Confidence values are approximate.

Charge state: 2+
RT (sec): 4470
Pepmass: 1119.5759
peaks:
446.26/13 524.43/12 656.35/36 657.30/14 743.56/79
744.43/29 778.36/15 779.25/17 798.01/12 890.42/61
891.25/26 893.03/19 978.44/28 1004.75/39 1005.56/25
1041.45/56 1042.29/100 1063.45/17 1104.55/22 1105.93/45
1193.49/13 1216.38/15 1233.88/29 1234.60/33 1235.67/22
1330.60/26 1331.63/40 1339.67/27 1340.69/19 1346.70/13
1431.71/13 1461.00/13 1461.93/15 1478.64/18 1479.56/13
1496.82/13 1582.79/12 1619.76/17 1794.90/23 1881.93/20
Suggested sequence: [+43.0058]-LSISGNYNLETLM[+15.9949]SPLGITR
Match probability: 85%
Molecular formula: C96H160N26O33S; Precursor error: +0.5 ppm; Explained intensity: 54%; Bond coverage: 11 of 19; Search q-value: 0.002; Protein: Alpha-1-antitrypsin 1-5 (Serpina1e, Q00898)
Fragment matches:
  446.26 y4
  656.35 y6
  743.56 y7
  890.42 y8
  1104.55 y10
  1233.88 y11
  1346.70 y12
  1461.00 y13
  1794.90 y16
  1881.93 y17
  1041.45 y19++
  778.36 b7
  1582.79 b14
  1330.60 b12-H2O
  1331.63 b12-NH3
  1478.64 b13-NH3
  657.30 y6 isotope
  744.43 y7 isotope
  891.25 y8 isotope
  1461.93 y13 isotope
  1479.56 b13-NH3 isotope

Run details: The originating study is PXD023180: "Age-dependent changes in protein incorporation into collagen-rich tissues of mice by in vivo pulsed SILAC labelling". Organism of origin: Mus musculus. Proteins were subjected to digestion with trypsin. The technique used to fragment the peptides was CID. Fragment tolerance: 0.5 m/z.